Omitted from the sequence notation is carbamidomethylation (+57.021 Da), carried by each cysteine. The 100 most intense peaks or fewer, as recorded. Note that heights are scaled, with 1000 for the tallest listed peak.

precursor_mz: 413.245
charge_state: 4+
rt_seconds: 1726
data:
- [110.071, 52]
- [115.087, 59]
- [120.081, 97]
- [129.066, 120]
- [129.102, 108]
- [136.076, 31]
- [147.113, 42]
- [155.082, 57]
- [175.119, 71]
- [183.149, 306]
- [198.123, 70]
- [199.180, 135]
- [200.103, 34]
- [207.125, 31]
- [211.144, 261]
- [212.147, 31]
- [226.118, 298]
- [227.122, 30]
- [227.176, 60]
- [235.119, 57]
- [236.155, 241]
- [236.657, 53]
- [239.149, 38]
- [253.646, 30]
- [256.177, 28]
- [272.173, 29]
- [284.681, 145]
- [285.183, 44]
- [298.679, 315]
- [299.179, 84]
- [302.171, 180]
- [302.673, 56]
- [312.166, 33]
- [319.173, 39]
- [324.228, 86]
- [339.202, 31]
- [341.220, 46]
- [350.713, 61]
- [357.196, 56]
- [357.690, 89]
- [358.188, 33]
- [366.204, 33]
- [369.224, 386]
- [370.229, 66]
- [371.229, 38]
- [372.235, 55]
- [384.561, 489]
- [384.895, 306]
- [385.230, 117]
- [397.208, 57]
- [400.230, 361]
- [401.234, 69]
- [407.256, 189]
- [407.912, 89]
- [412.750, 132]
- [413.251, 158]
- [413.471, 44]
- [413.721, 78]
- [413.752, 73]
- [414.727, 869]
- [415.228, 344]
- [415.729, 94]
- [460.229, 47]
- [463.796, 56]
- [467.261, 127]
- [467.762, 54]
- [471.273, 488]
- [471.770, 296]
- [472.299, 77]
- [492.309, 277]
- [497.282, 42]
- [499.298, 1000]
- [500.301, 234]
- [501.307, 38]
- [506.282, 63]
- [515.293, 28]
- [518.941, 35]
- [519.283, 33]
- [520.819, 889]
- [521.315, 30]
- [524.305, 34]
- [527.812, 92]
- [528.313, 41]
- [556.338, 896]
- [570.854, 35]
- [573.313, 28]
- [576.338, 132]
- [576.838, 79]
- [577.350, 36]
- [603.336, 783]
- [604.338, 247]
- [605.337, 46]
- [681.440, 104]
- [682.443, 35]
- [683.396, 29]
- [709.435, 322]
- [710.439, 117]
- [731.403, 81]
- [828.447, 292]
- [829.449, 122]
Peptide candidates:
* VRSGVPILPQPHPPR 99%
Molecular formula: C75H124N24O18; Theoretical neutral mass: 1648.9525 Da
What each peak is: 110.071 (imm H), 120.081 (b2-NH3^2), 175.119 (y1), 183.149 (int PI-CO), 198.123 (int PQ-CO), 199.180 (int IL-CO), 207.125 (int PH-CO), 211.144 (int PI), 212.147 (int PI+i), 226.118 (int PQ), 227.122 (int PQ+i), 227.176 (int IL), 235.119 (int PH), 239.149 (b2-NH3), 253.646 (y4^2), 256.177 (b2), 272.173 (y2), 298.679 (b6^2), 299.179 (b6^2+i), 302.171 (y5^2), 302.673 (y5^2+i), 324.228 (int PIL), 339.202 (int LPQ), 357.690 (y6-NH3^2), 358.188 (y6-NH3^2+i), 366.204 (y6^2), 369.224 (y3), 370.229 (y3+i), 372.235 (a4), 384.561 (y10^3), 384.895 (y10^3+i), 385.230 (y10^3+2i), 400.230 (b4), 401.234 (b4+i), 460.229 (int PQPH), 471.273 (y8^2), 471.770 (y8^2+i), 499.298 (b5), 500.301 (b5+i), 501.307 (b5+2i), 506.282 (y4), 527.812 (y9^2), 528.313 (y9^2+i), 576.338 (y10^2), 576.838 (y10^2+i), 603.336 (y5), 604.338 (y5+i), 605.337 (y5+2i), 681.440 (a7), 682.443 (a7+i), 709.435 (b7), 710.439 (b7+i), 828.447 (y7), 829.449 (y7+i)

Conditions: Recorded for this sample: run type: standard. Precursors were fragmented using HCD. The sample consists of synthetic peptides.